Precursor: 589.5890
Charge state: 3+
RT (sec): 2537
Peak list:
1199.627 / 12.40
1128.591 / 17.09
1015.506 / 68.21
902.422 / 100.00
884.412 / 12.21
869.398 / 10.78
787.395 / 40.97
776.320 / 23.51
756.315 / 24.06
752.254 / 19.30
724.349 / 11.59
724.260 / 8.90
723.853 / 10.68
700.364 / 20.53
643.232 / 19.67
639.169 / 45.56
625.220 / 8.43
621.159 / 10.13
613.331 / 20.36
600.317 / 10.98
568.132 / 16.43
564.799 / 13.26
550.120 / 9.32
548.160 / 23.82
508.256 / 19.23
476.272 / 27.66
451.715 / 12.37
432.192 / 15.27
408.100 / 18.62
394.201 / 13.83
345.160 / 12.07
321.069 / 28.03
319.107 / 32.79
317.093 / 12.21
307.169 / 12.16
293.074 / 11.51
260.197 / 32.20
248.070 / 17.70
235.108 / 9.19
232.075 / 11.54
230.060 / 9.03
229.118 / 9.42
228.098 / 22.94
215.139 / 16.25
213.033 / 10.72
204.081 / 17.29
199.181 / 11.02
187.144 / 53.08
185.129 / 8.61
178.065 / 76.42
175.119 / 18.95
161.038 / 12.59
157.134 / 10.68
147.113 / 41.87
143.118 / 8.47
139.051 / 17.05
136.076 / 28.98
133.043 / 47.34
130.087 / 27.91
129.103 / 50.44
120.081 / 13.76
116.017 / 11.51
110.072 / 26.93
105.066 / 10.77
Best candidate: C[+57.0215]C[+57.0215]SC[+57.0215]ALLDSSHSELK
Reliability: 99%
Other contenders: n/a
Modified residues: carbamidomethylation on C1, carbamidomethylation on C2 and carbamidomethylation on C4
Chemical formula: C69H115N21O27S3
Calculated mass: 1765.7433 Da
Precursor error: +1.0 ppm
Intensity explained: 68%
Bonds covered: 12 of 14
Source protein: Protein PML (PML, P29590)
Position in protein: 212-226
Species: Homo sapiens
Precursor neutral mass: 1765.745 Da
Order taken from the database: S12-E13
Peak annotations: y1 147.113, y2 260.197, y4 476.272, y5 613.331, y5^2 307.169, y6 700.364, y7 787.395, y7^2 394.201, y8 902.422, y8^2 451.715, y9 1015.506, y9^2 508.256, y10 1128.591, y10^2 564.799, y11 1199.627, y11^2 600.317, y13^2 723.853, b2 321.069, b3 408.100, b4 568.132, b5 639.169, b6 752.254, y1-H2O 129.103, y1-NH3 130.087, y8-H2O 884.412, b4-H2O 550.120, b5-H2O 621.159, a1 133.043, a2 293.074, a6 724.260, int(AL-CO) 157.134, int(AL) 185.129, int(C[+57.0215]A-CO) 204.081, int(LD) 229.118, int(C[+57.0215]S-H2O) 230.060, int(C[+57.0215]A) 232.075, int(C[+57.0215]S) 248.070, int(SC[+57.0215]A) 319.107, int(C[+57.0215]AL) 345.160, int(SC[+57.0215]AL) 432.192, immonium H 110.072, y13^2 13C 724.349

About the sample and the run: Source organism: Homo sapiens. Experimental condition: material: kidney tissue; method: LC-MS/MS, Q Exactive HF. Precursors were fragmented using HCD.